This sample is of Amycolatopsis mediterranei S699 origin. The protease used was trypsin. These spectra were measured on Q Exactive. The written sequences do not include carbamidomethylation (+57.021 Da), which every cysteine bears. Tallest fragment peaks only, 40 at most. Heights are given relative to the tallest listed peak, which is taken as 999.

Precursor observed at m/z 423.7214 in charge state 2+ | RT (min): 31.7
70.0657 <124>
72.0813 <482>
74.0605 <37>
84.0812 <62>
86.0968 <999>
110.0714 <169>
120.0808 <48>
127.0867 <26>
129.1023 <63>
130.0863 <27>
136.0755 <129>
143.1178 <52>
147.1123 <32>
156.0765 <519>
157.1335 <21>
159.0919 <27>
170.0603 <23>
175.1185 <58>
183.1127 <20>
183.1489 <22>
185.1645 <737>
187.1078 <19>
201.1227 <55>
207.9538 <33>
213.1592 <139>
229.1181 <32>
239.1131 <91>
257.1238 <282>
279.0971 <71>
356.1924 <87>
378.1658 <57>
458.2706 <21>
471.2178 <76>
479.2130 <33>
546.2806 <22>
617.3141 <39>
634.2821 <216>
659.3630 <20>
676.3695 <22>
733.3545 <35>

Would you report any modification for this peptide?
No, there is none to report.

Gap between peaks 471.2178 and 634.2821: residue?
The distance between the peaks is 163.0643, which fits the residue mass of tyrosine (Y), 163.0633.

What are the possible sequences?
LVYDVTH
ID confidence: firm

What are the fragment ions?
156.0765 y1, 257.1238 y2, 356.1924 y3, 471.2178 y4, 634.2821 y5, 733.3545 y6, 213.1592 b2, 239.1131 y2-H2O, 185.1645 a2, 183.1127 internal-VT-H2O, 201.1227 internal-VT, 279.0971 internal-YD, 378.1658 internal-VYD, 479.2130 internal-YDVT, 72.0813 immonium V, 74.0605 immonium T, 86.0968 immonium L/I, 110.0714 immonium H, 136.0755 immonium Y

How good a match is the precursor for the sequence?
The deviation from the calculated m/z of 423.7214 is -0.1 ppm.

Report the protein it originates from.
Bacterial bifunctional deaminase-reductase C-terminal domain-containing protein (RAM_17445, A0A9R0NWK7), residues 185 to 191.

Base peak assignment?
Peak at m/z 86.0968, assigned immonium L/I: the immonium ion of leucine or isoleucine.